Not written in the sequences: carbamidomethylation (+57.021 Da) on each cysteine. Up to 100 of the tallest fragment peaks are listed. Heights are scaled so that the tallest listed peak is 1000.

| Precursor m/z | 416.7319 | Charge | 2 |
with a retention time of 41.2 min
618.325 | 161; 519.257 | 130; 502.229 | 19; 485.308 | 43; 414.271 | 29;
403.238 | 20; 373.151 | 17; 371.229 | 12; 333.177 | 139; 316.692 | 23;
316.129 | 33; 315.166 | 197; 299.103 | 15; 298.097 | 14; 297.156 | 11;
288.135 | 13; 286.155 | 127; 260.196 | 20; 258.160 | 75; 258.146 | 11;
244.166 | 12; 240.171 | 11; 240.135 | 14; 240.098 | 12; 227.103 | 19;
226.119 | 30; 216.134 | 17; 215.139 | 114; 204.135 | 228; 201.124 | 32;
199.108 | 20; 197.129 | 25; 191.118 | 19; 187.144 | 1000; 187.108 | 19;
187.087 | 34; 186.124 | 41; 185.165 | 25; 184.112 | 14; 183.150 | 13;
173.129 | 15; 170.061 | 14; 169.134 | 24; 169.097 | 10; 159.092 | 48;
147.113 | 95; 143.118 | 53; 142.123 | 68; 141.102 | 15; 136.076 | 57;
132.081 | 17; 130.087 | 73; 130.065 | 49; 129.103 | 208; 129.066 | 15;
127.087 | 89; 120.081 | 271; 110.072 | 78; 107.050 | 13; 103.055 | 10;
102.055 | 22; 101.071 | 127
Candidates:
1. TIVWEGK [confident, 99%]
Molecular formula: C39H61N9O11; Precursor error: +0.2 ppm; Share of listed intensity explained: 67%; Bond coverage: 5 of 6; Source protein: GDP-mannose 4,6 dehydratase (Gmds, Q8K0C9); Protein positions: 295-301; Protein's organism: Mus musculus; Neutral mass: 831.449 Da
Ions assigned: 102.055 is imm E, 129.103 is y(1)-H2O, 130.087 is y(1)-NH3, 147.113 is y(1), 159.092 is imm W, 186.124 is y(2)-H2O, 187.108 is y(2)-NH3, 187.144 is a(2), 197.129 is b(2)-H2O, 204.135 is y(2), 215.139 is b(2), 258.160 is VW-CO internal, 286.155 is VW internal, 288.135 is WE-CO internal, 315.166 is y(3)-H2O, 316.129 is WE internal, 333.177 is y(3), 373.151 is WEG internal, 502.229 is y(4)-NH3, 519.257 is y(4), 618.325 is y(5)

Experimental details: The sample was sourced from Mus musculus. Conditions of this sample: fraction: SAX fraction pH 11. The protease used was trypsin. The fragments were produced by HCD.